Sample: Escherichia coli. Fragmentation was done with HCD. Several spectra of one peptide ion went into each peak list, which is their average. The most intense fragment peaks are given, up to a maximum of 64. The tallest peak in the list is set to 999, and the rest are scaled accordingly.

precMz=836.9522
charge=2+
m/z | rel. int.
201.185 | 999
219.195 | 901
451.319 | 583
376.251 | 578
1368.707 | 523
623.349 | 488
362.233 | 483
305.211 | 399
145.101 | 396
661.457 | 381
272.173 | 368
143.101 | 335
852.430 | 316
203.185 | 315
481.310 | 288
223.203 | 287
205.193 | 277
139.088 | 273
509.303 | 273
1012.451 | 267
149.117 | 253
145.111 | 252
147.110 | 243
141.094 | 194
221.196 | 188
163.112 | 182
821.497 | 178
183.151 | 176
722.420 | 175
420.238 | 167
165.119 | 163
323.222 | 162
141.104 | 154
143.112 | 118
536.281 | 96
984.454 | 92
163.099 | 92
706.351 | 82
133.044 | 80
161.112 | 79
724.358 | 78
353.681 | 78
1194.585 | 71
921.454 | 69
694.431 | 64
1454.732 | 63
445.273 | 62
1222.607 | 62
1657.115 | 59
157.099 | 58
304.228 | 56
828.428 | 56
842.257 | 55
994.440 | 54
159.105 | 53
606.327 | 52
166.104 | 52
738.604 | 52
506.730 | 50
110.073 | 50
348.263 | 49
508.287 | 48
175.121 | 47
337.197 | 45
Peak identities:
m/z 451.32: y(1)
m/z 661.46: y(3)
m/z 376.25: b(1)
m/z 536.28: b(2)
m/z 724.36: b(4)
m/z 1012.45: b(6)
m/z 706.35: b(4)-H2O
m/z 994.44: b(6)-H2O
m/z 508.29: a(2)
m/z 984.45: a(6)
m/z 133.04: Imm-C(cam)
m/z 305.21: tag ion
Candidate sequences:
- (itraq8)-AC(cam)STQC(cam)PIK(itraq8) - near certain, 99%
Modifications: an iTRAQ 8-plex tag on the N-terminus, carbamidomethylation on C2, carbamidomethylation on C6 and an iTRAQ 8-plex tag on K9
Chemical formula: C56[13C]14H121N19[15N]2O21S2
Protein match: D-2-hydroxyglutarate dehydrogenase (ydiJ, P77748)
Location: 678-686
Organism: Escherichia coli